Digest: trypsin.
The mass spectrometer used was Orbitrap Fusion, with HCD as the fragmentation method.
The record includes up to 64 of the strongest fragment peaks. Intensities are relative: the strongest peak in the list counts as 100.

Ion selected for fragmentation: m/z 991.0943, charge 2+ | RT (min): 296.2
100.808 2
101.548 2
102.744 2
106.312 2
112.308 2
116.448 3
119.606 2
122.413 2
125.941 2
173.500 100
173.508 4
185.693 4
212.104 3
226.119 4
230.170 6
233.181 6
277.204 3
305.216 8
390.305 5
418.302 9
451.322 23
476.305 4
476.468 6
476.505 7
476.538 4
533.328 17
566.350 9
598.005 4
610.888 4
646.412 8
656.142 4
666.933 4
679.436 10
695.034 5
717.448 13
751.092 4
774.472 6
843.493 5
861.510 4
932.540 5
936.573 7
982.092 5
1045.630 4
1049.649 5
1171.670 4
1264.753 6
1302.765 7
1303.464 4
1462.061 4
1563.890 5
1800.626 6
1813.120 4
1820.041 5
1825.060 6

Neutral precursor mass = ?
1980.174 Da, obtained as 2 × (m/z − 1.00728).

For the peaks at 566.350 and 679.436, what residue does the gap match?
gap=113.086; residue=leucine or isoleucine (L/I); residue mass=113.084

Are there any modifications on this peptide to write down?
Yes, the peptide bears a TMTpro tag on the N-terminus and a TMTpro tag on K14.

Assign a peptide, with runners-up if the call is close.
{"[TMTpro]-IDLAGSALSGILDK[TMTpro]": "near certain, 99%"}

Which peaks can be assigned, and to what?
305.216 (cleaved tag), 390.305 (a1), 418.302 (b1), 451.322 (y1), 533.328 (b2), 566.350 (y2), 646.412 (b3), 679.436 (y3), 717.448 (b4), 774.472 (b5), 843.493 (b6-H2O), 861.510 (b6), 932.540 (b7), 936.573 (y6), 982.092 (p-H2O(2+)), 1045.630 (b8), 1049.649 (y7), 1171.670 (b10-H2O), 1264.753 (y10), 1302.765 (b11), 1563.890 (y13)

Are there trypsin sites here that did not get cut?
Count: 0.

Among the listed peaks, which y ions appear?
y1, y2, y3, y6, y7, y10 and y13.

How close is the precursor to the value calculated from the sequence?
By calculation the m/z is 991.0949, which means an error of -0.6 ppm.

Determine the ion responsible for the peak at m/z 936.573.
The annotation at m/z 936.573 is y6, which stands for the last 6 residues (SGILDK), charge 1+.